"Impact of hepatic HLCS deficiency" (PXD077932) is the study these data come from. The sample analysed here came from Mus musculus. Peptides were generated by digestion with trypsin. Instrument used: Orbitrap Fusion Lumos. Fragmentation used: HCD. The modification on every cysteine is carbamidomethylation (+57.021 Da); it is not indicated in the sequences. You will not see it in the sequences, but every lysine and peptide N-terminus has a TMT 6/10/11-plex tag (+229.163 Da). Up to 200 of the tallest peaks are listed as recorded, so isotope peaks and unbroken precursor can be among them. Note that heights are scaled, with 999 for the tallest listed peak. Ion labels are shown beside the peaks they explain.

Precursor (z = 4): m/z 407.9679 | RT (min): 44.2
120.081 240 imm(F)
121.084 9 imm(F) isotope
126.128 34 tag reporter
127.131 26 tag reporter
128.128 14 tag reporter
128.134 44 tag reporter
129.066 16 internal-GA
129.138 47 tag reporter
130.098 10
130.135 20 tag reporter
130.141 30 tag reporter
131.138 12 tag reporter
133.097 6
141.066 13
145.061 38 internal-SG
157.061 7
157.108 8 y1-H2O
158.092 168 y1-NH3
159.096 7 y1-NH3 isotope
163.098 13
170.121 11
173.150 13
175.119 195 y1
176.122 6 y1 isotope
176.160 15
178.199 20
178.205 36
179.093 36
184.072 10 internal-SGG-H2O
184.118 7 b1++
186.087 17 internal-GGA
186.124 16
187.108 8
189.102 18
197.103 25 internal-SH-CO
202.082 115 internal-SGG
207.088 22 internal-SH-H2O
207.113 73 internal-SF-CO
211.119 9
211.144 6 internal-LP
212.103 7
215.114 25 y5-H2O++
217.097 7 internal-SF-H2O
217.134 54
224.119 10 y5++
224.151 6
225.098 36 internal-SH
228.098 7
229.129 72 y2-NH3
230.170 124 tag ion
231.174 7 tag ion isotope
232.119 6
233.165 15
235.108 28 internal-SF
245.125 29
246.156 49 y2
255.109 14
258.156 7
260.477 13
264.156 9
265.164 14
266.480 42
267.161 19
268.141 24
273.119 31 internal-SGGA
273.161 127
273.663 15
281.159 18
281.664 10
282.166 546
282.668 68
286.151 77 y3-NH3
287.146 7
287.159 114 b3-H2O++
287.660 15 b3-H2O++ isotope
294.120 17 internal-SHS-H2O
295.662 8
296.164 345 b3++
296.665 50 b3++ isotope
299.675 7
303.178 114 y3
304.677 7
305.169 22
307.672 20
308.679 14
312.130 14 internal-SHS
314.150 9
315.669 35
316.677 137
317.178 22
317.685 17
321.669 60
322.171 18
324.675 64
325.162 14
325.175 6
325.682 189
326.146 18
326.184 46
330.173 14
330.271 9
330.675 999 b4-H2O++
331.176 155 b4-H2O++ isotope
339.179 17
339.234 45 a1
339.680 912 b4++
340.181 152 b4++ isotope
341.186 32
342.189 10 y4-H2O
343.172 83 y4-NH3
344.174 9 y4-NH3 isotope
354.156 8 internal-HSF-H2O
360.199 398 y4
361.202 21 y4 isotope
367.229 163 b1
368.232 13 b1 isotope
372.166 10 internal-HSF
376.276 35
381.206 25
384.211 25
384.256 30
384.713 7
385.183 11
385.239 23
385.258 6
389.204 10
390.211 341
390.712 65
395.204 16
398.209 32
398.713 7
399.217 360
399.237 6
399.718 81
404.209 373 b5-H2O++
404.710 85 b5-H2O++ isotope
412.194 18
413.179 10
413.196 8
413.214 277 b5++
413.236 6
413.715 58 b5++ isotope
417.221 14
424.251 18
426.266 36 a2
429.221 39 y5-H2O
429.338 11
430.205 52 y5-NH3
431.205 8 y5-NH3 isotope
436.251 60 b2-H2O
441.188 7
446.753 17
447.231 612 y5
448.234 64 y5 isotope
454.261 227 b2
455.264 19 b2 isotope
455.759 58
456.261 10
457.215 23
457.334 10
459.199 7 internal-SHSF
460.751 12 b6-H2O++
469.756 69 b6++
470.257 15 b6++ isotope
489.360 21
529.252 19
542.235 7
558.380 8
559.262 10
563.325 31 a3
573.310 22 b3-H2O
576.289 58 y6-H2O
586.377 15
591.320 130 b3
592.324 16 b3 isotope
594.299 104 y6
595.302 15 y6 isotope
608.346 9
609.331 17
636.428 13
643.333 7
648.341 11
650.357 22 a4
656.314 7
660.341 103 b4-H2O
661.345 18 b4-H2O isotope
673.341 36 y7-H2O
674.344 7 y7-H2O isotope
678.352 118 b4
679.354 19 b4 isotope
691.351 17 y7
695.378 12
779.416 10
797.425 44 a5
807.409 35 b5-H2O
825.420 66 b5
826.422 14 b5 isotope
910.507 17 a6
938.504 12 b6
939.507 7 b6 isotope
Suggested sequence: HSHSFLPFSGGAR - confident, 99%
Chemical formula: C71[13C]4H110N21[15N]O19; Intensity explained: 70%; Cleavages seen: 12 of 12; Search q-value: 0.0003; Stretches of unproven order: none